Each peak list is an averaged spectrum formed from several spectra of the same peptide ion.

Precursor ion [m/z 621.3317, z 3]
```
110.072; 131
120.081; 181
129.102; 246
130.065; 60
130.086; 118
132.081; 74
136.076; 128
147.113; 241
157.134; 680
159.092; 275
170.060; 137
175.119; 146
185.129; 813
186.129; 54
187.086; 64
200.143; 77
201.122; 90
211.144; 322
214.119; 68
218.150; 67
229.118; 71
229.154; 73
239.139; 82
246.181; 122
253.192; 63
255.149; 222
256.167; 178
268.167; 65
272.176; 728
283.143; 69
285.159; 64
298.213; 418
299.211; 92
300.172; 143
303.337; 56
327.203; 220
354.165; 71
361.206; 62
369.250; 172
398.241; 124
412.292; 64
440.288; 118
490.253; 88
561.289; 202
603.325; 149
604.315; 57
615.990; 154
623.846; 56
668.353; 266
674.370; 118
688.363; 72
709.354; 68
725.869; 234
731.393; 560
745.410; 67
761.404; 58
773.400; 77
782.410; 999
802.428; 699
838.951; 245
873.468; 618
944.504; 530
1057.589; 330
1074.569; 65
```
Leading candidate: WILDGFKAEAD[Carbamidomethyl]KAAAAK
P(correct): 40%
Alternatives: WILDGFKAEADK[Carbamidomethyl]AAAAK [20%]; WILDGFKAE[Carbamidomethyl]ADKAAAAK [10%]; WILD[Carbamidomethyl]GFKAEADKAAAAK [10%]; other [20%]
Fragment matches (first sequence):
ion	m/z
y1	147.113
y2	218.150
b2	300.172
y1-H2O	129.102
y1-NH3	130.086
y2-H2O	200.143
y2-NH3	201.122
y15-NH3++	773.400
a2	272.176
internal AAA	214.119
internal AAAA	285.159
imm. F	120.081
imm. W	159.092

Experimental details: Sample from Escherichia coli. Method used for fragmentation: HCD.